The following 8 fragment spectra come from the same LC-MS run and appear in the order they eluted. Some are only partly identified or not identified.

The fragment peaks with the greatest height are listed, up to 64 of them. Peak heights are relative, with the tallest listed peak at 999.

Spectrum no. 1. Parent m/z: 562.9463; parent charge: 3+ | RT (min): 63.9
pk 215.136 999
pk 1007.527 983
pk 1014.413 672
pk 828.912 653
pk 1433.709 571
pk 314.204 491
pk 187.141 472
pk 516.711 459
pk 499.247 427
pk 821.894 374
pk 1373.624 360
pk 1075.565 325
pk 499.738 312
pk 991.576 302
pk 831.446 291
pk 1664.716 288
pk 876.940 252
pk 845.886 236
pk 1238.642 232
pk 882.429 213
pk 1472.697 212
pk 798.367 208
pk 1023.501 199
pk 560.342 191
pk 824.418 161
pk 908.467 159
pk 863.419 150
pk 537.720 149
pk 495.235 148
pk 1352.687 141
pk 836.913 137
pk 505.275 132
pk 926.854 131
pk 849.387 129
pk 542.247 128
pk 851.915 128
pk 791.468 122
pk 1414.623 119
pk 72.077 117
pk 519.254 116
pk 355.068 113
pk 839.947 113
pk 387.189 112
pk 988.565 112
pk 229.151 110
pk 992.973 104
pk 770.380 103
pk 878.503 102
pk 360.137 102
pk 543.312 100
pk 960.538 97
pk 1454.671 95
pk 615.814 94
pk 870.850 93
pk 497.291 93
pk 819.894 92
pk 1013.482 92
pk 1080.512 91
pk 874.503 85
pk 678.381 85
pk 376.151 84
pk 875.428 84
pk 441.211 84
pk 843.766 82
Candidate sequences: not identified

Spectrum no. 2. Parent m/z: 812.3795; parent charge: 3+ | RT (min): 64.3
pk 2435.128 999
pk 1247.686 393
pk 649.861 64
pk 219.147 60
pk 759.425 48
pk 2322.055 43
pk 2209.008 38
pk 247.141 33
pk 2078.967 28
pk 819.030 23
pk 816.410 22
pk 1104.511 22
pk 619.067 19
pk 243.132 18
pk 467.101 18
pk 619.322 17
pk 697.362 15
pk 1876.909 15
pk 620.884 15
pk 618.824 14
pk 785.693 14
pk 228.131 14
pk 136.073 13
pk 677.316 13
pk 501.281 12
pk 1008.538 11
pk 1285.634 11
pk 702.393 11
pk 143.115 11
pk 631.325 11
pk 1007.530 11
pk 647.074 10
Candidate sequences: {"INESDYGLTGGIFTEDPSEIQK plus a sodium ion in place of a proton (+21.982 Da), site not determined": 0.40}
Matched peaks:
pk 2435.128 999 (prec)
pk 1247.686 393 (?)
pk 649.861 64 (?)
pk 219.147 60 (?)
pk 759.425 48 (?)
pk 2322.055 43 (y21)
pk 2209.008 38 (?)
pk 247.141 33 (?)
pk 2078.967 28 (y19)
pk 819.030 23 (?)
pk 816.410 22 (y7)
pk 1104.511 22 (y20^2)
pk 619.067 19 (?)
pk 243.132 18 (?)
pk 467.101 18 (?)
pk 619.322 17 (?)
pk 697.362 15 (?)
pk 1876.909 15 (y17)
pk 620.884 15 (?)
pk 618.824 14 (?)
pk 785.693 14 (?)
pk 228.131 14 (?)
pk 136.073 13 (?)
pk 677.316 13 (?)
pk 501.281 12 (?)
pk 1008.538 11 (?)
pk 1285.634 11 (?)
pk 702.393 11 (?)
pk 143.115 11 (?)
pk 631.325 11 (?)
pk 1007.530 11 (?)
pk 647.074 10 (?)

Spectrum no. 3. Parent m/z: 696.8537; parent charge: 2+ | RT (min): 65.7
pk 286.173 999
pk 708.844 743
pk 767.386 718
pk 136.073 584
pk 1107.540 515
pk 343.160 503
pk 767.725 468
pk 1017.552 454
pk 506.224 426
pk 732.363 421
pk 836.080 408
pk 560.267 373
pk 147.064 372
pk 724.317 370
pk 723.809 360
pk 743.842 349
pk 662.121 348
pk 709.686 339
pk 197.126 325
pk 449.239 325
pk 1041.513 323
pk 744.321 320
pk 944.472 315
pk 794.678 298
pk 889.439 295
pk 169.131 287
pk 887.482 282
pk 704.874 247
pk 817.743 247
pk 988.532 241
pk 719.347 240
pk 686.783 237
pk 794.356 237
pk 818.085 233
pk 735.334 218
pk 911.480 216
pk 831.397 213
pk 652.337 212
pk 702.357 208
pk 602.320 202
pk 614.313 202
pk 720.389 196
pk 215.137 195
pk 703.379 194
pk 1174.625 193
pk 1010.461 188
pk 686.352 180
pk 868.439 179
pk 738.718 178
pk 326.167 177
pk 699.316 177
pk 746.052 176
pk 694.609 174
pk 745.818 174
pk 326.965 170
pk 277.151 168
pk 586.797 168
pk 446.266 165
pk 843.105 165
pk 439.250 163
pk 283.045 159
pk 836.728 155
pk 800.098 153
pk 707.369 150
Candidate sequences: {"INDYPVELYPVA": 0.99}
Termini: one end was not made by the enzyme
Matched peaks:
pk 286.173 999 (y3)
pk 708.844 743 (?)
pk 767.386 718 (?)
pk 136.073 584 (Y immonium)
pk 1107.540 515 (b9)
pk 343.160 503 (b3)
pk 767.725 468 (?)
pk 1017.552 454 (?)
pk 506.224 426 (b4)
pk 732.363 421 (?)
pk 836.080 408 (?)
pk 560.267 373 (?)
pk 147.064 372 (?)
pk 724.317 370 (?)
pk 723.809 360 (?)
pk 743.842 349 (?)
pk 662.121 348 (?)
pk 709.686 339 (?)
pk 197.126 325 (?)
pk 449.239 325 (y4)
pk 1041.513 323 (?)
pk 744.321 320 (?)
pk 944.472 315 (b8)
pk 794.678 298 (?)
pk 889.439 295 (?)
pk 169.131 287 (?)
pk 887.482 282 (y8)
pk 704.874 247 (?)
pk 817.743 247 (?)
pk 988.532 241 (?)
pk 719.347 240 (?)
pk 686.783 237 (?)
pk 794.356 237 (?)
pk 818.085 233 (?)
pk 735.334 218 (?)
pk 911.480 216 (?)
pk 831.397 213 (b7)
pk 652.337 212 (?)
pk 702.357 208 (b6)
pk 602.320 202 (internal PVELY)
pk 614.313 202 (?)
pk 720.389 196 (?)
pk 215.137 195 (?)
pk 703.379 194 (?)
pk 1174.625 193 (?)
pk 1010.461 188 (?)
pk 686.352 180 (?)
pk 868.439 179 (?)
pk 738.718 178 (?)
pk 326.167 177 (?)
pk 699.316 177 (?)
pk 746.052 176 (?)
pk 694.609 174 (?)
pk 745.818 174 (?)
pk 326.965 170 (?)
pk 277.151 168 (?)
pk 586.797 168 (?)
pk 446.266 165 (?)
pk 843.105 165 (?)
pk 439.250 163 (?)
pk 283.045 159 (?)
pk 836.728 155 (?)
pk 800.098 153 (?)
pk 707.369 150 (?)

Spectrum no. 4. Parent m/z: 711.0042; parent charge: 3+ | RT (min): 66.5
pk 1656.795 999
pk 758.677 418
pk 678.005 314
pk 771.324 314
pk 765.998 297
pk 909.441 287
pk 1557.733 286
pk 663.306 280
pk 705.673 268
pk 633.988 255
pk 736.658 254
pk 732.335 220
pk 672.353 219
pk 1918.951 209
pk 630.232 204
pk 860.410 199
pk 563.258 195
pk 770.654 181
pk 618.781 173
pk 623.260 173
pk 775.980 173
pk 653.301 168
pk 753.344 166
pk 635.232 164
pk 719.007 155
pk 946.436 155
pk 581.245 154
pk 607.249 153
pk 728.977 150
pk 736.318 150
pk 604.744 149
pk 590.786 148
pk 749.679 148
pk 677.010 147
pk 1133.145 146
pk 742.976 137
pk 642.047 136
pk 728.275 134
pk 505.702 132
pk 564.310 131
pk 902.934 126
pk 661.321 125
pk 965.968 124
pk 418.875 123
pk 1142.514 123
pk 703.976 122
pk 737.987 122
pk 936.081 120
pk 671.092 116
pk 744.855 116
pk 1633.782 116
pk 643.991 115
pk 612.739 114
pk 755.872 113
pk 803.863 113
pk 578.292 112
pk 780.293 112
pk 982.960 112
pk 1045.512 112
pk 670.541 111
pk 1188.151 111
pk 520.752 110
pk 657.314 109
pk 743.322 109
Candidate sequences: {"EAIVDDLGNYNVVLPYNGK plus a calcium ion in place of two protons (+37.947 Da), site not determined": 0.40}
Matched peaks:
pk 1656.795 999 (?)
pk 758.677 418 (?)
pk 678.005 314 (?)
pk 771.324 314 (?)
pk 765.998 297 (?)
pk 909.441 287 (y16^2)
pk 1557.733 286 (?)
pk 663.306 280 (?)
pk 705.673 268 (?)
pk 633.988 255 (?)
pk 736.658 254 (?)
pk 732.335 220 (?)
pk 672.353 219 (?)
pk 1918.951 209 (?)
pk 630.232 204 (?)
pk 860.410 199 (?)
pk 563.258 195 (?)
pk 770.654 181 (?)
pk 618.781 173 (?)
pk 623.260 173 (?)
pk 775.980 173 (?)
pk 653.301 168 (?)
pk 753.344 166 (?)
pk 635.232 164 (?)
pk 719.007 155 (?)
pk 946.436 155 (?)
pk 581.245 154 (?)
pk 607.249 153 (?)
pk 728.977 150 (?)
pk 736.318 150 (?)
pk 604.744 149 (?)
pk 590.786 148 (?)
pk 749.679 148 (?)
pk 677.010 147 (?)
pk 1133.145 146 (?)
pk 742.976 137 (?)
pk 642.047 136 (?)
pk 728.275 134 (?)
pk 505.702 132 (?)
pk 564.310 131 (?)
pk 902.934 126 (?)
pk 661.321 125 (?)
pk 965.968 124 (y17^2)
pk 418.875 123 (?)
pk 1142.514 123 (?)
pk 703.976 122 (?)
pk 737.987 122 (?)
pk 936.081 120 (?)
pk 671.092 116 (?)
pk 744.855 116 (?)
pk 1633.782 116 (?)
pk 643.991 115 (?)
pk 612.739 114 (?)
pk 755.872 113 (?)
pk 803.863 113 (?)
pk 578.292 112 (y5)
pk 780.293 112 (?)
pk 982.960 112 (?)
pk 1045.512 112 (?)
pk 670.541 111 (?)
pk 1188.151 111 (?)
pk 520.752 110 (?)
pk 657.314 109 (?)
pk 743.322 109 (?)

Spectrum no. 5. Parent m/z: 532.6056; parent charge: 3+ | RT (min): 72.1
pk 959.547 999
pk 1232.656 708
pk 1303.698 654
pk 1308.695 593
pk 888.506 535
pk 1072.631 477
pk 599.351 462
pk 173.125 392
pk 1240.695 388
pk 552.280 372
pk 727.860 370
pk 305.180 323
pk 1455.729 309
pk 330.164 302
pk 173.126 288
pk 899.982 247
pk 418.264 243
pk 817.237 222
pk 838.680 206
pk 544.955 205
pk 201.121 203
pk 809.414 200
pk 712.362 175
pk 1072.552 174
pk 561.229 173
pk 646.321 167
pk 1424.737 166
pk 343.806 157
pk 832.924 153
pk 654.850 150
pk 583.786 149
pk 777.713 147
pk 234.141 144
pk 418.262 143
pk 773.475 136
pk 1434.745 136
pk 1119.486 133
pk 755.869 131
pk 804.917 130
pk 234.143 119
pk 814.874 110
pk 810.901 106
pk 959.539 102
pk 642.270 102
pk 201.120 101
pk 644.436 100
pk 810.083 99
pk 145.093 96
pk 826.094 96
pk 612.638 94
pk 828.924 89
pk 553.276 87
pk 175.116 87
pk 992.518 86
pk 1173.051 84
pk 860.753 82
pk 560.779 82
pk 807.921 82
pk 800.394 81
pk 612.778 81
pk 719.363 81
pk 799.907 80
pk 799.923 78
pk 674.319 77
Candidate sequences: no peptide assigned

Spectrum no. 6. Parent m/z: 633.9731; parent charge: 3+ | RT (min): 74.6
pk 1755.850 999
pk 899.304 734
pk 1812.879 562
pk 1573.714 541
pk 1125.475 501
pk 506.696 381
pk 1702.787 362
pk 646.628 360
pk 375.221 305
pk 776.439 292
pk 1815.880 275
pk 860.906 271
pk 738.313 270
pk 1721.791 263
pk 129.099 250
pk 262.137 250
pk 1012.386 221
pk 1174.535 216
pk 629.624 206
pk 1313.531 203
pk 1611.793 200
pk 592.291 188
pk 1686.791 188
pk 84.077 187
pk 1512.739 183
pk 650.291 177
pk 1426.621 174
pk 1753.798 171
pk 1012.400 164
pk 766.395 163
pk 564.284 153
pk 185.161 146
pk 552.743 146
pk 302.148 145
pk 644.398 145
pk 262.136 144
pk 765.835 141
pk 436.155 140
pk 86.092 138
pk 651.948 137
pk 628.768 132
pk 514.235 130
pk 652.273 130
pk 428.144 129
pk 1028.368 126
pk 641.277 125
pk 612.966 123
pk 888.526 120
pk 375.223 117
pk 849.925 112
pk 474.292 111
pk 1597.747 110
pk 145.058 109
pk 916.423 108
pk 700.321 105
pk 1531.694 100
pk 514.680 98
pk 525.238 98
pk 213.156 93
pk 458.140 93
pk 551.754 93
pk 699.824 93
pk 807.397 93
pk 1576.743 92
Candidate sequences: {"SGGSVNETELIMGLVIDK with a calcium ion in place of two protons (+37.947 Da) (unlocalised)": 0.90}
Matched peaks:
pk 1755.850 999 (y16)
pk 899.304 734 (b9)
pk 1812.879 562 (y17)
pk 1573.714 541 (?)
pk 1125.475 501 (b11)
pk 506.696 381 (?)
pk 1702.787 362 (?)
pk 646.628 360 (?)
pk 375.221 305 (?)
pk 776.439 292 (?)
pk 1815.880 275 (?)
pk 860.906 271 (?)
pk 738.313 270 (?)
pk 1721.791 263 (?)
pk 129.099 250 (?)
pk 262.137 250 (y2)
pk 1012.386 221 (b10)
pk 1174.535 216 (?)
pk 629.624 206 (?)
pk 1313.531 203 (b13)
pk 1611.793 200 (y14)
pk 592.291 188 (?)
pk 1686.791 188 (?)
pk 84.077 187 (?)
pk 1512.739 183 (y13)
pk 650.291 177 (?)
pk 1426.621 174 (b14)
pk 1753.798 171 (b17)
pk 1012.400 164 (?)
pk 766.395 163 (?)
pk 564.284 153 (?)
pk 185.161 146 (?)
pk 552.743 146 (?)
pk 302.148 145 (?)
pk 644.398 145 (y6)
pk 262.136 144 (?)
pk 765.835 141 (?)
pk 436.155 140 (?)
pk 86.092 138 (?)
pk 651.948 137 (?)
pk 628.768 132 (?)
pk 514.235 130 (?)
pk 652.273 130 (?)
pk 428.144 129 (?)
pk 1028.368 126 (?)
pk 641.277 125 (?)
pk 612.966 123 (?)
pk 888.526 120 (y8)
pk 375.223 117 (y3)
pk 849.925 112 (y15^2)
pk 474.292 111 (y4)
pk 1597.747 110 (?)
pk 145.058 109 (?)
pk 916.423 108 (?)
pk 700.321 105 (?)
pk 1531.694 100 (?)
pk 514.680 98 (?)
pk 525.238 98 (?)
pk 213.156 93 (?)
pk 458.140 93 (?)
pk 551.754 93 (?)
pk 699.824 93 (?)
pk 807.397 93 (?)
pk 1576.743 92 (?)

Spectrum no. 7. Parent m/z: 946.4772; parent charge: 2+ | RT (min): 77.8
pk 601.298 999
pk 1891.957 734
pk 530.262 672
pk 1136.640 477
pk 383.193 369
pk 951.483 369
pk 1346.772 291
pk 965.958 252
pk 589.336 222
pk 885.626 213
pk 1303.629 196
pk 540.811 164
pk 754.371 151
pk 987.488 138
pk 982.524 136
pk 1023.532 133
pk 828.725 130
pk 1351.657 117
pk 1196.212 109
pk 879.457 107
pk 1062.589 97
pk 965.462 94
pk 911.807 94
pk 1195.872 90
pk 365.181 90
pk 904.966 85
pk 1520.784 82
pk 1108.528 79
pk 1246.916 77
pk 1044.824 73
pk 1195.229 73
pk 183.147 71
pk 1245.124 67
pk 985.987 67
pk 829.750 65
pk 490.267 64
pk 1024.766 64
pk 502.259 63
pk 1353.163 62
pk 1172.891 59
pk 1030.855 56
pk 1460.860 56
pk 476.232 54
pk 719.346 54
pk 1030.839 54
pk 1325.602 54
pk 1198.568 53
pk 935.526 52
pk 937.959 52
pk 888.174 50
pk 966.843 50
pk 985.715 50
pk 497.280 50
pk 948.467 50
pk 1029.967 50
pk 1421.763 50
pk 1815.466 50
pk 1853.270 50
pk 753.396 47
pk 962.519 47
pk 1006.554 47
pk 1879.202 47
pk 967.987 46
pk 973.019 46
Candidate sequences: {"VYINVPQDIMGSVTNEI": 0.65}
Matched peaks:
pk 601.298 999 (?)
pk 1891.957 734 (prec)
pk 530.262 672 (?)
pk 1136.640 477 (?)
pk 383.193 369 (?)
pk 951.483 369 (?)
pk 1346.772 291 (?)
pk 965.958 252 (?)
pk 589.336 222 (b5)
pk 885.626 213 (?)
pk 1303.629 196 (y12)
pk 540.811 164 (?)
pk 754.371 151 (?)
pk 987.488 138 (?)
pk 982.524 136 (?)
pk 1023.532 133 (?)
pk 828.725 130 (?)
pk 1351.657 117 (?)
pk 1196.212 109 (?)
pk 879.457 107 (?)
pk 1062.589 97 (?)
pk 965.462 94 (?)
pk 911.807 94 (?)
pk 1195.872 90 (?)
pk 365.181 90 (?)
pk 904.966 85 (?)
pk 1520.784 82 (?)
pk 1108.528 79 (?)
pk 1246.916 77 (?)
pk 1044.824 73 (?)
pk 1195.229 73 (?)
pk 183.147 71 (?)
pk 1245.124 67 (?)
pk 985.987 67 (?)
pk 829.750 65 (?)
pk 490.267 64 (b4)
pk 1024.766 64 (?)
pk 502.259 63 (?)
pk 1353.163 62 (?)
pk 1172.891 59 (?)
pk 1030.855 56 (?)
pk 1460.860 56 (?)
pk 476.232 54 (y4)
pk 719.346 54 (y7)
pk 1030.839 54 (?)
pk 1325.602 54 (?)
pk 1198.568 53 (?)
pk 935.526 52 (?)
pk 937.959 52 (prec-NH3^2)
pk 888.174 50 (?)
pk 966.843 50 (?)
pk 985.715 50 (?)
pk 497.280 50 (?)
pk 948.467 50 (?)
pk 1029.967 50 (?)
pk 1421.763 50 (?)
pk 1815.466 50 (?)
pk 1853.270 50 (?)
pk 753.396 47 (?)
pk 962.519 47 (?)
pk 1006.554 47 (?)
pk 1879.202 47 (?)
pk 967.987 46 (?)
pk 973.019 46 (?)

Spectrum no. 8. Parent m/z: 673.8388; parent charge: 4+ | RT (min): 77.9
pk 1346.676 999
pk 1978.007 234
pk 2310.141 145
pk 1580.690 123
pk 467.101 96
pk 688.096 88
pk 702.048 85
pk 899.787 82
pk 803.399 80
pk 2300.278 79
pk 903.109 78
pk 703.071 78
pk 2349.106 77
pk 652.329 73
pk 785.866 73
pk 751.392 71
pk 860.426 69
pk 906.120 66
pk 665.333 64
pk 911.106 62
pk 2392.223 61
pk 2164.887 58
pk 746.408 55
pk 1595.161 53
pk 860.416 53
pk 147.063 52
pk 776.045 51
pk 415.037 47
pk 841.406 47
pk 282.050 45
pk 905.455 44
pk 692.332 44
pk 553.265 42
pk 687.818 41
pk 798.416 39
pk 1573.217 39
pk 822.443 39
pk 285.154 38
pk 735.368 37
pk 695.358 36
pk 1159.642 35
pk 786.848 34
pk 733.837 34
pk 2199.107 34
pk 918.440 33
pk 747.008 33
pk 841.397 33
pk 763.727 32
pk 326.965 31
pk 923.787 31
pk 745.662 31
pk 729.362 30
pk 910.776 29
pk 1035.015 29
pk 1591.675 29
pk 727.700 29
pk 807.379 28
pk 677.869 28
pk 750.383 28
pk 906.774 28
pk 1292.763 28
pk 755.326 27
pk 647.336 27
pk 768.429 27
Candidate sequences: {"IGNPLESGVLVGPLIDEEAVVNYEK and a calcium ion in place of two protons (+37.947 Da), position not fixed by the fragments": 0.40}
Matched peaks:
pk 1346.676 999 (prec^2)
pk 1978.007 234 (?)
pk 2310.141 145 (?)
pk 1580.690 123 (?)
pk 467.101 96 (?)
pk 688.096 88 (?)
pk 702.048 85 (?)
pk 899.787 82 (?)
pk 803.399 80 (?)
pk 2300.278 79 (?)
pk 903.109 78 (?)
pk 703.071 78 (?)
pk 2349.106 77 (?)
pk 652.329 73 (y5)
pk 785.866 73 (?)
pk 751.392 71 (y6)
pk 860.426 69 (?)
pk 906.120 66 (?)
pk 665.333 64 (?)
pk 911.106 62 (?)
pk 2392.223 61 (?)
pk 2164.887 58 (?)
pk 746.408 55 (?)
pk 1595.161 53 (?)
pk 860.416 53 (?)
pk 147.063 52 (?)
pk 776.045 51 (?)
pk 415.037 47 (?)
pk 841.406 47 (?)
pk 282.050 45 (?)
pk 905.455 44 (?)
pk 692.332 44 (?)
pk 553.265 42 (y4)
pk 687.818 41 (?)
pk 798.416 39 (?)
pk 1573.217 39 (?)
pk 822.443 39 (y7)
pk 285.154 38 (b3)
pk 735.368 37 (?)
pk 695.358 36 (?)
pk 1159.642 35 (?)
pk 786.848 34 (?)
pk 733.837 34 (?)
pk 2199.107 34 (?)
pk 918.440 33 (?)
pk 747.008 33 (?)
pk 841.397 33 (?)
pk 763.727 32 (?)
pk 326.965 31 (?)
pk 923.787 31 (?)
pk 745.662 31 (?)
pk 729.362 30 (?)
pk 910.776 29 (?)
pk 1035.015 29 (y19^2)
pk 1591.675 29 (?)
pk 727.700 29 (?)
pk 807.379 28 (y14^2)
pk 677.869 28 (?)
pk 750.383 28 (b8-H2O)
pk 906.774 28 (?)
pk 1292.763 28 (?)
pk 755.326 27 (?)
pk 647.336 27 (?)
pk 768.429 27 (?)

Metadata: The biological material was derived from Cuniculiplasma divulgatum. The sample: strain: S5 (JCM 30642T); material: cells; medium: modified DSMZ medium 88. Enzyme used for proteolysis: trypsin.